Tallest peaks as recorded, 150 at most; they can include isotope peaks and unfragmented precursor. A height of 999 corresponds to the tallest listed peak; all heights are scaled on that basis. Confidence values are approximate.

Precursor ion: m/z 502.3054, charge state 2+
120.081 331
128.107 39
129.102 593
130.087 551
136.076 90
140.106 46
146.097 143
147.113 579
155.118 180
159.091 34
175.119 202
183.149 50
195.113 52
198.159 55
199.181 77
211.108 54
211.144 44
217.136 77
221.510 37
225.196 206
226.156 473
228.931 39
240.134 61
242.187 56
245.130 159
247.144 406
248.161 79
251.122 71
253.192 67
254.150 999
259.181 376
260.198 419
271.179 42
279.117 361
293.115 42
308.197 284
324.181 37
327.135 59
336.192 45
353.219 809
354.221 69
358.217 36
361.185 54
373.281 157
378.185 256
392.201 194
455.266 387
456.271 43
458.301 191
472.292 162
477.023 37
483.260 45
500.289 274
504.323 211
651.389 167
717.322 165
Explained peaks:
  147.113 y1 +K
  260.198 y2 +L
  373.281 y3 +L
  504.323 y4 +M
  651.389 y5 +F
  140.106 b1 +(+26)-I
  254.150 b2 +N
  353.219 b3 +V
  500.289 b4 +F
  129.102 y1-H2O
  130.087 y1-NH3
  242.187 y2-H2O
  336.192 b3-NH3
  483.260 b4-NH3
  226.156 a2
  472.292 a4
  217.136 int(ML-CO)
  245.130 int(ML)
  247.144 int(VF)
  251.122 int(FM-CO)
  279.117 int(FM)
  358.217 int(MLL)
  361.185 int(NVF)
  378.185 int(VFM)
  392.201 int(FML)
  120.081 immonium F
  354.221 b3 M+1
Sequences that fit:
#1 (+26)-INVFMLLK (90%)
Mods: an acetaldehyde adduct on the N-terminus; Mass error: +2.6 ppm; Intensity explained: 71%; Bond coverage: 7 of 7; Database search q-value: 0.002; Residues the ladder does not order: none

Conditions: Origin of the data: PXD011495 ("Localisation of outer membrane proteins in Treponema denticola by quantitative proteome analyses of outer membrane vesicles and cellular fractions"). Biological source: Treponema denticola ATCC 35405. Conditions of this sample: strain: ATCC 35405. Proteins were subjected to digestion with trypsin. Peptides were fragmented with HCD and the spectra were recorded on Q Exactive.